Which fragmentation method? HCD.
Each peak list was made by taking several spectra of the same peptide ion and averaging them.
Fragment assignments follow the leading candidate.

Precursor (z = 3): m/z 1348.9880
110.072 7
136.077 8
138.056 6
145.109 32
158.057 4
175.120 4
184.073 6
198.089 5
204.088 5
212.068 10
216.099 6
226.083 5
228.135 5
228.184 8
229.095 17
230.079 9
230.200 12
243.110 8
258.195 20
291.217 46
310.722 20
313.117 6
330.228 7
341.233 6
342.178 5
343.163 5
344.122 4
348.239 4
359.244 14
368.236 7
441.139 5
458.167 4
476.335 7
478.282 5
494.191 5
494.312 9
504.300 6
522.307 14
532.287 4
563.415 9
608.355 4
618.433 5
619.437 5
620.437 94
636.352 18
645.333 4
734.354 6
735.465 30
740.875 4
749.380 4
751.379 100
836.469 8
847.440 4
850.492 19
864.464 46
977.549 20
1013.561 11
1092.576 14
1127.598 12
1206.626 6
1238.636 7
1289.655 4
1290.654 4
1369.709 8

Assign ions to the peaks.
291.217 y1, 563.415 y2, 620.437 y3, 310.722 y3^2, 735.465 y4, 368.236 y4^2, 850.492 y5, 1013.561 y6, 1127.598 y7, 1369.709 y9, 749.380 y10^2, 258.195 b1, 359.244 b2, 522.307 b3, 636.352 b4, 751.379 b5, 864.464 b6, 977.549 b7, 1092.576 b8, 1206.626 b9, 1238.636 y8-NH3, 740.875 y10-NH3^2, 341.233 b2-H2O, 504.300 b3-H2O, 734.354 b5-NH3, 847.440 b6-NH3, 1289.655 b10-H2O, 230.200 a1, 494.312 a3, 608.355 a4, 836.469 a6, 198.089 internal-NT-H2O, 216.099 internal-NT, 228.135 internal-NI, 229.095 internal-NN, 230.079 internal-ND, 243.110 internal-NQ, 330.228 internal-GK[+144.1021], 342.178 internal-NNI, 343.163 internal-NDL, 344.122 internal-NND, 458.167 internal-NNND, 494.191 internal-TYND, 136.077 imm Y, 145.109 cleaved tag, 1290.654 b10-H2O M+1

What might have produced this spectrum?
[+144.1021]-ITYNDLIDNTITNNNDNNINNQNQNYDDGK[+144.1021]K[+144.1021]
Chance of being right: 99%

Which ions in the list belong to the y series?
y1, y2, y3, y4, y5, y6, y7, y9 and y10.

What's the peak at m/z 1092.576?
Ion b8 is the peak at m/z 1092.576: the first 8 residues (ITYNDLID), charge 1+.

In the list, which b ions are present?
b1, b2, b3, b4, b5, b6, b7, b8 and b9.